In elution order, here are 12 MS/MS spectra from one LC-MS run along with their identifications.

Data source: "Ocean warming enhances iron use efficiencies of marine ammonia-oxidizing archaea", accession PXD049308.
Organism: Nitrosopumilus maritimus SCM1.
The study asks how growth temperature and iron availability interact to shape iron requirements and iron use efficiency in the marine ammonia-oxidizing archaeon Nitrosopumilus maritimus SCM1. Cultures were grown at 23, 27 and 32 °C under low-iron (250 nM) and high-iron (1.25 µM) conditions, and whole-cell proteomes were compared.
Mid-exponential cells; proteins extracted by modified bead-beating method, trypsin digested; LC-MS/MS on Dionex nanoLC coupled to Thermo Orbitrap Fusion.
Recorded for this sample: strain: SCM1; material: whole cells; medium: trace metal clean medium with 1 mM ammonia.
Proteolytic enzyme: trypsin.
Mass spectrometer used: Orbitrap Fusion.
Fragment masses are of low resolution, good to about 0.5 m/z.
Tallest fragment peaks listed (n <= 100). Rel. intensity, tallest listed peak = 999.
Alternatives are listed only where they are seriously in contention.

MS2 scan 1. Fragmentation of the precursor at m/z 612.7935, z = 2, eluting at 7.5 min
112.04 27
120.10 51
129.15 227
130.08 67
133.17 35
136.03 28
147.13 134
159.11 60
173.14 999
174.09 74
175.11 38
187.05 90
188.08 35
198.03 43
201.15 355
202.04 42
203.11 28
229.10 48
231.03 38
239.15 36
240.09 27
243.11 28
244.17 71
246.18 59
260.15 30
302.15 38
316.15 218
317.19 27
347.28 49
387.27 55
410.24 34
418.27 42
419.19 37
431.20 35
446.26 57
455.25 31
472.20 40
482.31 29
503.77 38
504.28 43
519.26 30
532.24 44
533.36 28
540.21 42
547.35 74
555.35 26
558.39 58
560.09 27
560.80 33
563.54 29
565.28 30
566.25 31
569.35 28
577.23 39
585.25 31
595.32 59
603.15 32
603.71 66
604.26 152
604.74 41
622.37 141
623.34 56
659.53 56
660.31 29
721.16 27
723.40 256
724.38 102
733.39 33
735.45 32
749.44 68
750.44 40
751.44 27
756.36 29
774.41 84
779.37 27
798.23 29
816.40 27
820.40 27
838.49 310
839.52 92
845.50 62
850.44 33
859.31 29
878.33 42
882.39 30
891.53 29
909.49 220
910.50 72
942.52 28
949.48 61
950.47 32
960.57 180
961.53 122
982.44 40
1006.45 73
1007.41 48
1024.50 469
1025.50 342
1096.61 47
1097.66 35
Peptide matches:
1. SLDADTGM(ox)ATVK - 99%
Labelled peaks: y1+ (147.13); y2+ (246.18); y3+ (347.28); y4+ (418.27); y5+ (565.28); y6+ (622.37); y7+ (723.40); y8+ (838.49); y9+ (909.49); y10+ (1024.50); b2+ (201.15); b3+ (316.15); b4+ (387.27); b9+ (878.33); y1-H2O+ (129.15); y5-H2O+ (547.35); y8-H2O+ (820.40); y9-H2O+ (891.53); y10-H2O+ (1006.45); b6-H2O+ (585.25); a2+ (173.14); y6+ M+1 (623.34); y7+ M+1 (724.38); y8+ M+1 (839.52); y9+ M+1 (910.50); y10+ M+1 (1025.50)

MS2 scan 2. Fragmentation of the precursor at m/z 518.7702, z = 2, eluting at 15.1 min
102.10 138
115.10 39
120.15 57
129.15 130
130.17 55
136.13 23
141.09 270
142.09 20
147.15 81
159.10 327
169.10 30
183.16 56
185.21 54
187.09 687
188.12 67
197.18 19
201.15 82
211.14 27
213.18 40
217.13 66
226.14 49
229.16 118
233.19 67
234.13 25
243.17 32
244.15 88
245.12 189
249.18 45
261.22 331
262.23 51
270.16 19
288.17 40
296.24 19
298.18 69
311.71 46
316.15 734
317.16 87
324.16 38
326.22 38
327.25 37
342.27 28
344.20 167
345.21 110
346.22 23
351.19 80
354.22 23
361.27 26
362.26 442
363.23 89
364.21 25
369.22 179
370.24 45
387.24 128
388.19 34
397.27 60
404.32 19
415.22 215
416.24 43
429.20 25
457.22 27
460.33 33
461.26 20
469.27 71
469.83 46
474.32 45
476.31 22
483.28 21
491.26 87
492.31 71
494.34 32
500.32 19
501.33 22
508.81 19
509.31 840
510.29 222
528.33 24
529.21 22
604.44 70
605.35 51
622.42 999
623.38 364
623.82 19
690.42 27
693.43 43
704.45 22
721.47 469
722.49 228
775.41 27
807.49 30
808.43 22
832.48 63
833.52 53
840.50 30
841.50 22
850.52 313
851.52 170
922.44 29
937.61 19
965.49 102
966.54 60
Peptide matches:
1. ADEVIFTNK - 99%
Labelled peaks: y1+ (147.15); y2+ (261.22); y3+ (362.26); y4+ (509.31); y5+ (622.42); y6+ (721.47); y7+ (850.52); y8+ (965.49); b2+ (187.09); b3+ (316.15); b4+ (415.22); b5+ (528.33); y1-H2O+ (129.15); y2-H2O+ (243.17); y2-NH3+ (244.15); y3-H2O+ (344.20); y4-H2O+ (491.26); y5-H2O+ (604.44); y6-NH3+ (704.45); y7-H2O+ (832.48); b2-H2O+ (169.10); b3-H2O+ (298.18); b4-H2O+ (397.27); a2+ (159.10); a3+ (288.17); a4+ (387.24); immonium F (120.15); y3+ M+1 (363.23); b4+ M+1 (416.24); y5+ M+1 (623.38); y6+ M+1 (722.49); y7+ M+1 (851.52); y8+ M+1 (966.54)

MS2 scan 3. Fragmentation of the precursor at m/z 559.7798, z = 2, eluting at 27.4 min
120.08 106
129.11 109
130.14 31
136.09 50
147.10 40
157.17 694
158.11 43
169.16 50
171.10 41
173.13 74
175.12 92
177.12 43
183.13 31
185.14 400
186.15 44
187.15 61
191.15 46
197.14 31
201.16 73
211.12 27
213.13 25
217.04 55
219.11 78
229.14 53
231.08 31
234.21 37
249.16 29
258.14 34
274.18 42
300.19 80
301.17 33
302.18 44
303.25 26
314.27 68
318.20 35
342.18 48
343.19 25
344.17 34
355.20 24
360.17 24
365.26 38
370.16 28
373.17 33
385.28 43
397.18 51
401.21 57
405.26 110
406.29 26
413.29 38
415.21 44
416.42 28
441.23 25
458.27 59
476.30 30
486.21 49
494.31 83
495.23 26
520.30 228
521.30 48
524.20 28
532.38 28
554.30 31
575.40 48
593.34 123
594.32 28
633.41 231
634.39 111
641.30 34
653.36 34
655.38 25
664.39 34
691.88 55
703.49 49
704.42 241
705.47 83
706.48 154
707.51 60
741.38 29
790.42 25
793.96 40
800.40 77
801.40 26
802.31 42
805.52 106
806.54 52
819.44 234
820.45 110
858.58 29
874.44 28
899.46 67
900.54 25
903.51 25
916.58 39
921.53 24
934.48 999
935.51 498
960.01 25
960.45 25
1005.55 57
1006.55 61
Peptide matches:
1. ALDDAIDMVR - 99%
Labelled peaks: y1+ (175.12); y2+ (274.18); y3+ (405.26); y4+ (520.30); y5+ (633.41); y6+ (704.42); y7+ (819.44); y8+ (934.48); b2+ (185.14); b3+ (300.19); b4+ (415.21); b5+ (486.21); b4-H2O+ (397.18); a2+ or y1-H2O+ (157.17); y3+ M+1 (406.29); y4+ M+1 (521.30); y5+ M+1 (634.39); y6+ M+1 (705.47); y7+ M+1 (820.45); y8+ M+1 (935.51)

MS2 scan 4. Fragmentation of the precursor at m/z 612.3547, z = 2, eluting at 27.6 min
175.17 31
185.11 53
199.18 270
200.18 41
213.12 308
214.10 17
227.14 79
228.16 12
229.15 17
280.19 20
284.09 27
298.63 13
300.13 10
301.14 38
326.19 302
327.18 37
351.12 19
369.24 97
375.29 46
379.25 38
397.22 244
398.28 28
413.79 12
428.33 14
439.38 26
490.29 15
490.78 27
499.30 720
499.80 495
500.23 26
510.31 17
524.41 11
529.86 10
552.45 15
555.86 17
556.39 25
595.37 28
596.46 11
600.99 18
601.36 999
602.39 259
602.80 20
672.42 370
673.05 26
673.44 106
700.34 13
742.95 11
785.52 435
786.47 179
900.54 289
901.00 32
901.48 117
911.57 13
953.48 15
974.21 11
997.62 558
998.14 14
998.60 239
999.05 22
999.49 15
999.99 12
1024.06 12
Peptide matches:
1. LLPDLAPETVR - 99%
Labelled peaks: y1+ (175.17); y3+ (375.29); y5+ (601.36); y5++ (301.14); y6+ (672.42); y7+ (785.52); y8+ (900.54); y9+ (997.62); y9++ (499.30); b2+ (227.14); b4+ (439.38); a2+ (199.18); a6+ (595.37); y5+ M+1 (602.39); y7+ M+1 (786.47)

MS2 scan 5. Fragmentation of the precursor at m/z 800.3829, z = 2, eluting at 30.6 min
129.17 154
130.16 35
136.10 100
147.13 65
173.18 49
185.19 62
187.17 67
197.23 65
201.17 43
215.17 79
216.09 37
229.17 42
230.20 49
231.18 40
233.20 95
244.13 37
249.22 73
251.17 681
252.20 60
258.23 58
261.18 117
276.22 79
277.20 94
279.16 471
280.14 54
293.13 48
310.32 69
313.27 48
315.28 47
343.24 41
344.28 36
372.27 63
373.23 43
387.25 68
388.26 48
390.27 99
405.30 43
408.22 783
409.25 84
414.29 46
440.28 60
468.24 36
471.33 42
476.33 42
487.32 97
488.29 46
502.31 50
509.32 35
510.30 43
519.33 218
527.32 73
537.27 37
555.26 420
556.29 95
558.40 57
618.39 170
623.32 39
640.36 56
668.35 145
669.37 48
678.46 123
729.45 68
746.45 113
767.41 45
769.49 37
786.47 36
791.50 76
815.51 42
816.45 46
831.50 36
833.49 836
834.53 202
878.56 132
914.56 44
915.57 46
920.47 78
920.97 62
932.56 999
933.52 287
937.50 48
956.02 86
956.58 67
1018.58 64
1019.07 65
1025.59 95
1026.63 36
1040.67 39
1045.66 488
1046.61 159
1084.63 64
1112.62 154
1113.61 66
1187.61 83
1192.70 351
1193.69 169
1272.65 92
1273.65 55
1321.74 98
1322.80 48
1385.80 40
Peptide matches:
1. DYEFIVSQVNEEK - 99%
Labelled peaks: y1+ (147.13); y2+ (276.22); y3+ (405.30); y4+ (519.33); y5+ (618.39); y6+ (746.45); y7+ (833.49); y8+ (932.56); y9+ (1045.66); y10+ (1192.70); y11+ (1321.74); b2+ (279.16); b3+ (408.22); b4+ (555.26); b5+ (668.35); b6+ (767.41); y1-H2O+ (129.17); y2-H2O+ (258.23); y3-H2O+ (387.25); y4-NH3+ (502.31); y6-NH3+ (729.45); y7-H2O+ (815.51); y7-NH3+ (816.45); y8-H2O+ (914.56); y8-NH3+ (915.57); b2-H2O+ (261.18); b3-H2O+ (390.27); b4-H2O+ (537.27); a2+ (251.17); a4+ (527.32); a5+ (640.36); immonium Y (136.10); b3+ M+1 (409.25); b4+ M+1 (556.29); b5+ M+1 (669.37); y7+ M+1 (834.53); y8+ M+1 (933.52); y9+ M+1 (1046.61); y10+ M+1 (1193.69); y11+ M+1 (1322.80)

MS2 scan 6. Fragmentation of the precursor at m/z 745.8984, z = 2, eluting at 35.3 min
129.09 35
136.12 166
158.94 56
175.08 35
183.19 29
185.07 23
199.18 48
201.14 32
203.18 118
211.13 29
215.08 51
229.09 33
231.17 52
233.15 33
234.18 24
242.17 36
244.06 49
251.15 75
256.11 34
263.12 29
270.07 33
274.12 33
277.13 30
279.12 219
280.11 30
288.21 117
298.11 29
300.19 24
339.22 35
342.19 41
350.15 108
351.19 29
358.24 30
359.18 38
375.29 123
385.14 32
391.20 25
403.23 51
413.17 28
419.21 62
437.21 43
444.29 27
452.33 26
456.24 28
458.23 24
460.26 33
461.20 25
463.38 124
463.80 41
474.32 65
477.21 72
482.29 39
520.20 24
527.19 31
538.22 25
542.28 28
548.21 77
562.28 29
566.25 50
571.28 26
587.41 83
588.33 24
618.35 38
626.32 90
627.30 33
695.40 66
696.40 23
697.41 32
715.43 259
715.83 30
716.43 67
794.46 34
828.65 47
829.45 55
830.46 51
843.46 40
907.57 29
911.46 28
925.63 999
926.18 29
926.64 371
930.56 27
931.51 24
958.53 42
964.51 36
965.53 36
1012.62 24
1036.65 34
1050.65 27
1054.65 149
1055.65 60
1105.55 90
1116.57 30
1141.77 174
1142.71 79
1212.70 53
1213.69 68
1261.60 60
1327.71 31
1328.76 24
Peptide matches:
1. YDASEPIQLVSLR - 99%
Labelled peaks: y1+ (175.08); y2+ (288.21); y3+ (375.29); y4+ (474.32); y5+ (587.41); y6+ (715.43); y8+ (925.63); y8++ (463.38); y9+ (1054.65); y10+ (1141.77); y11+ (1212.70); y12+ (1327.71); b2+ (279.12); b3+ (350.15); b4+ (437.21); b5+ (566.25); b10+ (1116.57); y6-H2O+ (697.41); y8-H2O+ (907.57); y9-H2O+ (1036.65); b4-H2O+ (419.21); b5-H2O+ (548.21); a2+ (251.15); a5+ (538.22); b3+ M+1 (351.19); y5+ M+1 (588.33); y9+ M+1 (1055.65); y10+ M+1 (1142.71); y12+ M+1 (1328.76)

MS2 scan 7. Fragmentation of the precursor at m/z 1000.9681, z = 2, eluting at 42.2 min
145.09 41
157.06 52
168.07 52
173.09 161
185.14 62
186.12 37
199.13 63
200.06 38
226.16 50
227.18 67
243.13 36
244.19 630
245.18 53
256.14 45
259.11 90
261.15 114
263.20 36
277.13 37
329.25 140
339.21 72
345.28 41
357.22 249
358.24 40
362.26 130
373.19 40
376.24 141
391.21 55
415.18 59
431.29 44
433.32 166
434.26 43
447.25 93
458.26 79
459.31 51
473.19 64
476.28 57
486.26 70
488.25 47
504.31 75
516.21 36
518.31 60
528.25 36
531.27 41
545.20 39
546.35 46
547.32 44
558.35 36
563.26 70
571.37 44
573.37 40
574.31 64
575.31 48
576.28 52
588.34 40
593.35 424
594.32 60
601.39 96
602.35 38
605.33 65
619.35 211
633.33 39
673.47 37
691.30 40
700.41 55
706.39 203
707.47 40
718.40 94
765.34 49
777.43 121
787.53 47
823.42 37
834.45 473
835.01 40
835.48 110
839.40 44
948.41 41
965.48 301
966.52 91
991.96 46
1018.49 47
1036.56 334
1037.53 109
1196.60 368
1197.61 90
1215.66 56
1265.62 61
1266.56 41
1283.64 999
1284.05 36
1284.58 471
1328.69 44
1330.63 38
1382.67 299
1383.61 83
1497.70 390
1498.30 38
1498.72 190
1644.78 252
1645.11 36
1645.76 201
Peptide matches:
1. TAALFDVSC(cam)AMGAIC(cam)ATNK - 99%
Labelled peaks: y2+ (261.15); y3+ (362.26); y4+ (433.32); y5+ (593.35); y6+ (706.39); y7+ (777.43); y8+ (834.45); y9+ (965.48); y10+ (1036.56); y11+ (1196.60); y12+ (1283.64); y13+ (1382.67); y14+ (1497.70); y15+ (1644.78); b2+ (173.09); b3+ (244.19); b4+ (357.22); b5+ (504.31); b6+ (619.35); b7+ (718.40); y2-H2O+ (243.13); y3-NH3+ (345.28); y4-H2O+ (415.18); y5-NH3+ (576.28); y12-H2O+ (1265.62); b3-H2O+ (226.16); b4-H2O+ (339.21); b5-H2O+ (486.26); b6-H2O+ (601.39); b7-H2O+ (700.41); b8-H2O+ (787.53); a2+ (145.09); a4+ (329.25); a5+ (476.28); p-H2O++ (991.96); b4+ M+1 (358.24); y4+ M+1 (434.26); y5+ M+1 (594.32); y6+ M+1 (707.47); y9+ M+1 (966.52); y10+ M+1 (1037.53); y11+ M+1 (1197.61); y13+ M+1 (1383.61)

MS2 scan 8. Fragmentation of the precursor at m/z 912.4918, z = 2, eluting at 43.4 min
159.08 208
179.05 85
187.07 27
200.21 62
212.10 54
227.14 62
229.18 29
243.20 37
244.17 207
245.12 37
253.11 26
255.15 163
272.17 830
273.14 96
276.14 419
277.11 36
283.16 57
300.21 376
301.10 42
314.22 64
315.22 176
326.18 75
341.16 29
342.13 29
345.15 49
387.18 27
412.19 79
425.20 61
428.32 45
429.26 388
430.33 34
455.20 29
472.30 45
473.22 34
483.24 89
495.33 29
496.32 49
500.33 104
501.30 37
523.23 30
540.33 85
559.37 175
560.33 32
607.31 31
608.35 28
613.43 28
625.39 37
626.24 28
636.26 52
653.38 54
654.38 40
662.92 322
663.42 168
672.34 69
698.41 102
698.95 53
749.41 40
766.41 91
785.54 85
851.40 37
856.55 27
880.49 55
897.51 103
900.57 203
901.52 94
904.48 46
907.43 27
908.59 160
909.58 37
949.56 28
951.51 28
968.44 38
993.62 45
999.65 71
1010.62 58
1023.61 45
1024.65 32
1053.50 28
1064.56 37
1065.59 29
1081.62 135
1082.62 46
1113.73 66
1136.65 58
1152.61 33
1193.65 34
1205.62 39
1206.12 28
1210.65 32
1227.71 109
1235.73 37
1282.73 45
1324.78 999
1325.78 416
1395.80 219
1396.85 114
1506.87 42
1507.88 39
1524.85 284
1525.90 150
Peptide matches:
1. WIEAPNNVDLIMIAPK - 99%
Labelled peaks: y2+ (244.17); y3+ (315.22); y4+ (428.32); y5+ (559.37); y6+ (672.34); y7+ (785.54); y8+ (900.57); y9+ (999.65); y10+ (1113.73); y11+ (1227.71); y12+ (1324.78); y12++ (662.92); y13+ (1395.80); y13++ (698.41); y14+ (1524.85); b2+ (300.21); b3+ (429.26); b4+ (500.33); b10+ (1152.61); y2-NH3+ (227.14); y11-NH3+ (1210.65); y14-H2O+ (1506.87); b4-NH3+ (483.24); b8-NH3+ (907.43); a2+ (272.17); a4+ (472.30); b3+ M+1 (430.33); b4+ M+1 (501.30); y5+ M+1 (560.33); y8+ M+1 (901.52); y12+ M+1 (1325.78); y13+ M+1 (1396.85); y14+ M+1 (1525.90)

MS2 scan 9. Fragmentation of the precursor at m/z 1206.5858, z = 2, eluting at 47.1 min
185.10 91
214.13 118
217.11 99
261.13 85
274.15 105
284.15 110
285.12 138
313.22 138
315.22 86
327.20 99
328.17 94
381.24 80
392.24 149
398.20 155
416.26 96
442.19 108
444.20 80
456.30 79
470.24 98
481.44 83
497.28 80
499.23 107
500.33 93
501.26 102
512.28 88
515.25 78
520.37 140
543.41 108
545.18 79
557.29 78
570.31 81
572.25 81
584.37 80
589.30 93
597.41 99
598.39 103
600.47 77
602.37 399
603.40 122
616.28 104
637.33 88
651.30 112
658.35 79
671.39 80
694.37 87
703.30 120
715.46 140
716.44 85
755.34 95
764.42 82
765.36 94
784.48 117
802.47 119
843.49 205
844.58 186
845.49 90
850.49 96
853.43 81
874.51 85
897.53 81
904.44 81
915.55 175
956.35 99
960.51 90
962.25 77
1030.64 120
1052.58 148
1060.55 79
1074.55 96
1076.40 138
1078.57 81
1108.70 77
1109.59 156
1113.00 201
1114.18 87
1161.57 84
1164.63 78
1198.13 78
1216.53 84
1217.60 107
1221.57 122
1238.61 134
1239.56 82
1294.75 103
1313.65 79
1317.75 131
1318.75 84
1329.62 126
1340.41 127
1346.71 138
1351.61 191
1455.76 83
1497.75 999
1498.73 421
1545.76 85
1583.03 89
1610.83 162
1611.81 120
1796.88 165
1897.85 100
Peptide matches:
1. GASSIVTGEIPASETFTLSEEMR - 90%
Labelled peaks: y5+ (651.30); y6+ (764.42); y11+ (1329.62); y13+ (1497.75); y14+ (1610.83); y16+ (1796.88); y17+ (1897.85); b5+ (416.26); b6+ (515.25); b7+ (616.28); b9+ (802.47); b10+ (915.55); b4-H2O+ (285.12); b5-H2O+ (398.20); b6-H2O+ (497.28); b7-H2O+ (598.39); b9-H2O+ (784.48); b10-H2O+ (897.53); y13+ M+1 (1498.73); y14+ M+1 (1611.81)

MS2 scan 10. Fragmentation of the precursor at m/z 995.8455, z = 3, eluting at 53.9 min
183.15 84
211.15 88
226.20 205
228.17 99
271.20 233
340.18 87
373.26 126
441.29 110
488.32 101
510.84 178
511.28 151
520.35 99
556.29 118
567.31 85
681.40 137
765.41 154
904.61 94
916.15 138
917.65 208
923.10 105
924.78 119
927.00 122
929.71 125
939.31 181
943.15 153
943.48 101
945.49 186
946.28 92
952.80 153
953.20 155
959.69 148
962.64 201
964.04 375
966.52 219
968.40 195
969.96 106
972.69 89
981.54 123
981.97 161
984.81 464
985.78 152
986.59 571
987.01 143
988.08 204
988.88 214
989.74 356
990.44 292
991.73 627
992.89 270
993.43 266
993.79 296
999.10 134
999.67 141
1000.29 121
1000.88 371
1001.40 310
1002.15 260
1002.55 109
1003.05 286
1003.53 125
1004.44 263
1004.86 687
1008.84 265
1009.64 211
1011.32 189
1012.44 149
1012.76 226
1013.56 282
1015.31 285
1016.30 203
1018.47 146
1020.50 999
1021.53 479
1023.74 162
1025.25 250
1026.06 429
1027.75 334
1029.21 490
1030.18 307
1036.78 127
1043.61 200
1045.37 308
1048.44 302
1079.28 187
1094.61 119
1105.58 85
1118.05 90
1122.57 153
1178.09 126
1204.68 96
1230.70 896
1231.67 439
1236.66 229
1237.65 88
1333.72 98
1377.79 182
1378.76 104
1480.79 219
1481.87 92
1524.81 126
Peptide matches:
1. AAQVADPENLINPQFFPIPASPYTAWK - 99%
Labelled peaks: y6+ (765.41); y9+ (1020.50); y9++ (510.84); y10++ (567.31); y11+ (1230.70); y12+ (1377.79); y13+ (1524.81); y17++ (988.88); y18++ (1045.37); b3+ (271.20); b5+ (441.29); b6+ (556.29); b11+ (1122.57); b12+ (1236.66); b13+ (1333.72); b17++ (927.00); y9-NH3+ (1003.53); b11-NH3+ (1105.58); y9+ M+1 (1021.53); y11+ M+1 (1231.67); b12+ M+1 (1237.65); y12+ M+1 (1378.76)

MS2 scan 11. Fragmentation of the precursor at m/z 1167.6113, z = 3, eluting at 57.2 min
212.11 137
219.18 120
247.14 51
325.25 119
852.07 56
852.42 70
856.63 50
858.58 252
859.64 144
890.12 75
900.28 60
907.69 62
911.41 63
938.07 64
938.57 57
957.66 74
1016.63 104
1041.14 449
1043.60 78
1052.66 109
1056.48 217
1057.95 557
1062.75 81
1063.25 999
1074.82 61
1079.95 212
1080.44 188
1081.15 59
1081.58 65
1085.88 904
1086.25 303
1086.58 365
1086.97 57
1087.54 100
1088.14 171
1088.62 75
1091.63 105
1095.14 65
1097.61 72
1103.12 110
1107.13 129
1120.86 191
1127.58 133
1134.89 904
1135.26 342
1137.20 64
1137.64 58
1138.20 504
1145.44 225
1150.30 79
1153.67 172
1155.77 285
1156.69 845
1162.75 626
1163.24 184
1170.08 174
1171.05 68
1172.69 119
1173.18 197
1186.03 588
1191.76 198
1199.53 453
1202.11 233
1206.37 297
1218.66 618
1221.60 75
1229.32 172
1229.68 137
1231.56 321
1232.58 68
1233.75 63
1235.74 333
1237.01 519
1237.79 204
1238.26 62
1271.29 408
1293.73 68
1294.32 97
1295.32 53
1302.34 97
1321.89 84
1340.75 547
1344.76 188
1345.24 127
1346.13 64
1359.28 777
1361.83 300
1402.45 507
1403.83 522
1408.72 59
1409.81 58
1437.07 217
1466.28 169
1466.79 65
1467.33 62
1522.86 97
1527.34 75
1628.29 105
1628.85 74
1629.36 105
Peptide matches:
1. VFPNLNETLEAVALDGDNNEIFKVPISEVVSK - 90%
Labelled peaks: y8+ (858.58); y9+ (957.66); y15++ (852.07); y17++ (938.07); y21++ (1137.20); y22++ (1172.69); y23++ (1237.01); y24++ (1293.73); y26++ (1408.72); y30++ (1628.29); b2+ (247.14); b21++ (1135.26); b22-H2O++ (1199.53); b25-H2O++ (1361.83); a2+ (219.18); y10+ or y30+++ (1085.88); y8+ M+1 (859.64)

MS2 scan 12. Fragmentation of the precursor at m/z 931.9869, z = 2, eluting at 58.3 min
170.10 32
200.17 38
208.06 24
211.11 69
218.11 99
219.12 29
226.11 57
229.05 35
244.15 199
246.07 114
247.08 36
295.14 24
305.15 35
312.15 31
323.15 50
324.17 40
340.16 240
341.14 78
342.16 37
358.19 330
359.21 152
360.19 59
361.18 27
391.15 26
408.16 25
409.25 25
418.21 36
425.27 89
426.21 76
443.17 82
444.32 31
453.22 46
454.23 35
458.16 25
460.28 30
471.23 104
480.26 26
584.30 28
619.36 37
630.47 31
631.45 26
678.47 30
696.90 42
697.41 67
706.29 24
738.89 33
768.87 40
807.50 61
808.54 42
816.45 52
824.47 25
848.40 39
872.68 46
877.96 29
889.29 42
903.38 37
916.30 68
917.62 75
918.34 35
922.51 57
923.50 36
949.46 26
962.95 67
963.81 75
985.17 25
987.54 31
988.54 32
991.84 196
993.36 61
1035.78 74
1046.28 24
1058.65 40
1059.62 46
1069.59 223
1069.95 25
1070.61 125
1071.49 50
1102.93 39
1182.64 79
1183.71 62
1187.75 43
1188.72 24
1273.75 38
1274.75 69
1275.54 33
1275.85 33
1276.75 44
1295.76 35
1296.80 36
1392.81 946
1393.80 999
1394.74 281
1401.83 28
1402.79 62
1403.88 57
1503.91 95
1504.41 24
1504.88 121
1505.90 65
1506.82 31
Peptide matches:
1. ENNIPLIFDEVVTGFR - 99%
Labelled peaks: y4+ (480.26); y6+ (678.47); y7+ (807.50); y8+ (922.51); y9+ (1069.59); y10+ (1182.64); y11+ (1295.76); y12+ (1392.81); b2+ (244.15); b3+ (358.19); b4+ (471.23); b2-H2O+ (226.11); b3-H2O+ (340.16); b4-H2O+ (453.22); a4+ (443.17); y10+ M+1 (1183.71); y11+ M+1 (1296.80); y12+ M+1 (1393.80)